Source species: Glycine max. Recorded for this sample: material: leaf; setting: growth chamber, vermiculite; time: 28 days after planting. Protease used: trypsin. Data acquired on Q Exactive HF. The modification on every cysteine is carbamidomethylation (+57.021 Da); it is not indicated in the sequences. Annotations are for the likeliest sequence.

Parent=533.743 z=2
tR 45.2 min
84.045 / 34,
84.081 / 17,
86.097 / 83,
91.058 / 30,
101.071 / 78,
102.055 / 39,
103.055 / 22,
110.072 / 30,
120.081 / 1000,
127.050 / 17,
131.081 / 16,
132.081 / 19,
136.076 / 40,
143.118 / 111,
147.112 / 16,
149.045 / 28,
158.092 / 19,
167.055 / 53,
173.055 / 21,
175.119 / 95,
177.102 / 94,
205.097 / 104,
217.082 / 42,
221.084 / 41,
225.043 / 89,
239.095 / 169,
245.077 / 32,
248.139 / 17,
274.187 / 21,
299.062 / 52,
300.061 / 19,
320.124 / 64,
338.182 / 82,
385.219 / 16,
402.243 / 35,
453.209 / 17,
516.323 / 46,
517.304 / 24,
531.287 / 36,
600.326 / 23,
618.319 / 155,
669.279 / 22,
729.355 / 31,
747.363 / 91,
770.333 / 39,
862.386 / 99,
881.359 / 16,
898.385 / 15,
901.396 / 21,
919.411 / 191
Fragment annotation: y1 +R (175.119), y2 +V (274.187), y3 +Q (402.243), y4 +E (531.287), y5 +S (618.319), y6 +E (747.363), y7 +D (862.386), y8 +G (919.411), b2 +FG (205.097), b3 +D (320.124), y1-NH3 (158.092), y3-NH3 (385.219), y6-H2O (729.355), y8-H2O (901.396), a2 (177.102), internal GD (173.055), internal ES (217.082), internal DE (245.077), Imm-E-H2O (84.045), Imm-Q (101.071), Imm-E (102.055), Imm-F (120.081)
Match: FGDESEQVR - 99%
Chemical formula: C44H67N13O18 | Monoisotopic mass: 1065.4727 Da | Backbone bonds with an ion: 8 of 8 | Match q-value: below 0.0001 | Observed mass: 1065.471 Da | Stretches of unproven order: none